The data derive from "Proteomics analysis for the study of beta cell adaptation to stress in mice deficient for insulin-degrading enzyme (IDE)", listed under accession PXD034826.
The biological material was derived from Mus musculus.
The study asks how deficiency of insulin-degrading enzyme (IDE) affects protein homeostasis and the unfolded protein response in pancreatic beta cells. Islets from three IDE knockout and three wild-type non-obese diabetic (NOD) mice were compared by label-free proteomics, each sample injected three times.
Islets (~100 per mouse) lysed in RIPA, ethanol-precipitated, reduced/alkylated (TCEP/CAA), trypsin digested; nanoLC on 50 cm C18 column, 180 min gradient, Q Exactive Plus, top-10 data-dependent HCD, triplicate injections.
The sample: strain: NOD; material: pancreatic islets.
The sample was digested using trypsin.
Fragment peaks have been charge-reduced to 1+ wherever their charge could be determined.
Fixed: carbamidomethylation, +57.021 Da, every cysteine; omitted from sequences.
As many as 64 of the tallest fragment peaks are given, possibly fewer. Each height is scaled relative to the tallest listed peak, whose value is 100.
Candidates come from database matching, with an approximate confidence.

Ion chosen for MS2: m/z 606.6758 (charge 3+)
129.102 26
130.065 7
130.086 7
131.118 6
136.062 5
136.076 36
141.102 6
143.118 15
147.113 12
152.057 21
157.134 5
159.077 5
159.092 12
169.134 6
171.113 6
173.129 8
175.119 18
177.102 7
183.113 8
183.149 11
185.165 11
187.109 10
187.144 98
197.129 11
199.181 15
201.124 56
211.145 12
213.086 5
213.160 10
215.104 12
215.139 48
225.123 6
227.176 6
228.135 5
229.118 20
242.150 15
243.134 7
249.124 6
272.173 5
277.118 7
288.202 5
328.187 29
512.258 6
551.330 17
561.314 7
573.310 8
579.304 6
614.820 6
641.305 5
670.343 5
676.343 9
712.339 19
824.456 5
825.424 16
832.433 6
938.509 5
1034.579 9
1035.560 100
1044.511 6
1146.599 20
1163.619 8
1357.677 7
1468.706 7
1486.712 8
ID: TLIDVLQPLIAEHQ[+0.9840]AR
Certainty: highly likely, 95%
PTMs: deamidation on Q14
Elemental formula: C81H136N22O25
Calculated mass: 1817.0047 Da
Bonds covered: 9 of 15
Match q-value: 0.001
Taxon: Mus musculus
Neutral mass: 1817.006 Da
Order not shown by the fragments: T1-L2, I3-L6, H13-A15
Peak assignments: 175.119 [y_1 +R] | 512.258 [y_4 +HQ[+0.9840]A] | 641.305 [y_5 +E] | 712.339 [y_6 +A] | 825.424 [y_7 +I] | 938.509 [y_8 +L] | 1035.560 [y_9 +P] | 1163.619 [y_10 +Q] | 215.139 [b_2 +TL] | 1146.599 [y_10-NH3] | 573.310 [y_10-H2O²⁺] | 197.129 [b_2-H2O] | 187.144 [a_2] | 328.187 [IDV internal]